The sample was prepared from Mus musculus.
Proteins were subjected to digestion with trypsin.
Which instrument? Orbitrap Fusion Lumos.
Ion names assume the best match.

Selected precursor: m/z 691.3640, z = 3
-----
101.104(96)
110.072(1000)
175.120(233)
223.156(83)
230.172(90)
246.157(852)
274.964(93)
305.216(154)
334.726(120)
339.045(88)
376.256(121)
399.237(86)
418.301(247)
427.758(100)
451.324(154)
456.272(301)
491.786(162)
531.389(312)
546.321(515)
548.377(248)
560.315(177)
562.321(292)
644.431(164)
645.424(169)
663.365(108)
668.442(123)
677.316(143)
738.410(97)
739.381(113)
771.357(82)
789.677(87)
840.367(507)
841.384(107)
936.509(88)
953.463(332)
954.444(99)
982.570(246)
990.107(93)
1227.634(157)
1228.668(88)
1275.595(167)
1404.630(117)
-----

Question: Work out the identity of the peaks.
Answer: 175.120 (y1); 246.157 (y2); 677.316 (y6); 840.367 (y7); 953.463 (y8); 1275.595 (y12); 1404.630 (y13); 771.357 (y14^2); 418.301 (b1); 531.389 (b2); 668.442 (b3); 334.726 (b3^2); 427.758 (b5^2); 456.272 (b6^2); 982.570 (b7); 491.786 (b7^2); 560.315 (b8^2); 110.072 (Imm-H); 305.216 (tag ion)

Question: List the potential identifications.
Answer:
  (tmtpro)-LIHEGGAHIYVC(cam)GDAR, high